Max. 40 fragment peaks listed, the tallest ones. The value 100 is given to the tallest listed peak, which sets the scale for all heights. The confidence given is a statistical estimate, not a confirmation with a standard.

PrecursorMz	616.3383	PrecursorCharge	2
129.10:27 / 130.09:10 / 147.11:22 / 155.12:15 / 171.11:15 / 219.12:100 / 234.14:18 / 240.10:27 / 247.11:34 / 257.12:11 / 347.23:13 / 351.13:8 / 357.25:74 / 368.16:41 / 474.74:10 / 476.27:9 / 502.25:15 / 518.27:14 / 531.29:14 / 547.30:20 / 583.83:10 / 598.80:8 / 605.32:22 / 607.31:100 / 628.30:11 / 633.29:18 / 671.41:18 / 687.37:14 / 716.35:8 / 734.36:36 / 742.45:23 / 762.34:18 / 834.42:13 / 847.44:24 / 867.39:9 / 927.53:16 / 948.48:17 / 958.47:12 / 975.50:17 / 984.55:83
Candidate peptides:
#1 VAINFGKPEEK (prob. 0.90)
Modifications: none; Calculated monoisotopic mass: 1230.6608 Da; Precursor mass error: +1.0 ppm; Measured neutral mass: 1230.662 Da; Residues the ladder does not order: V1-A2, G6-K7, P8-E10
Peak identities: 147.11: y1 | 502.25: y4 | 687.37: y6 | 834.42: y7 | 948.48: y8 | 474.74: y8 2+ | 531.29: y9 2+ | 171.11: b2 | 129.10: y1-H2O | 130.09: y1-NH3
Likely also present: QQQLEEELSK [z=2] - 234.14: y2 | 257.12: b2 | 347.23: y3 | 476.27: y4 | 605.32: y5 | 734.36: y6 | 847.44: y7 | 975.50: y8

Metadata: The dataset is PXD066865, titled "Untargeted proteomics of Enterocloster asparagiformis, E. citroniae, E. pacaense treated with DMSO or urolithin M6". Sample conditions: material: cell lysate; treatment: vehicle (DMSO); time: 4 h. Proteins were proteolysed with trypsin. Instrument = Orbitrap Fusion.